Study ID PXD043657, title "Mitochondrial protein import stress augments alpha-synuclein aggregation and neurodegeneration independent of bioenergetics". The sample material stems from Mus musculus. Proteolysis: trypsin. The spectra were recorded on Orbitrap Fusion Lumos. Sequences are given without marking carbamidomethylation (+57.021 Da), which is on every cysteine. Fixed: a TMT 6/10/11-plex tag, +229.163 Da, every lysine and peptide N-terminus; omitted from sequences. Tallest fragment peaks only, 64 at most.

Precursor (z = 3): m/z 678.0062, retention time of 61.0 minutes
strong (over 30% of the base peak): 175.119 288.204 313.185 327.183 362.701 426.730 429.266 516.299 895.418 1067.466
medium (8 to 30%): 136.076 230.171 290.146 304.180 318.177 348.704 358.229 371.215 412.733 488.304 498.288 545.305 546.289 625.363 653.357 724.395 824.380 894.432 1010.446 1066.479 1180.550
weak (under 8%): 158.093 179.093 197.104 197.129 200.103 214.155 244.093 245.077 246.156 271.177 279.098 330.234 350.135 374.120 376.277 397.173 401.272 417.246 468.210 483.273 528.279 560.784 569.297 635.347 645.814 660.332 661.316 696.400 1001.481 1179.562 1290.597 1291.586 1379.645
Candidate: QASHAQLGDAYDQ(+0.98)EIR (near certain, 98%)
PTMs: deamidation on Q13
Elemental formula: C83[13C]4H135N24[15N]O31
Share of listed intensity explained: 84%
What each peak is: Y immonium = 136.076; y1-17 = 158.093; y1 = 175.119; internal AQ = 200.103; tag ion = 230.171; internal GDA = 244.093; internal DQ(+0.98) = 245.077; y2-17 = 271.177; internal YD = 279.098; y2 = 288.204; internal AQL = 313.185; b4-18^2 = 318.177; b4^2 = 327.183; a1 = 330.234; internal DAY = 350.135; b1 = 358.229; b5^2 = 362.701; internal DQ(+0.98)E = 374.120; a2 = 401.272; y3 = 417.246; b6^2 = 426.730; b2 = 429.266; b7^2 = 483.273; a3 = 488.304; b3-18 = 498.288; b3 = 516.299; y4-18 = 528.279; y4 = 546.289; b9-17^2 = 560.784; b9^2 = 569.297; a4 = 625.363; b4-18 = 635.347; b4 = 653.357; y5 = 661.316; a5 = 696.400; b5 = 724.395; y6 = 824.380; y7 = 895.418; y8 = 1010.446; y9 = 1067.466; y10 = 1180.550; y11-18 = 1290.597; y11-17 = 1291.586; y12 = 1379.645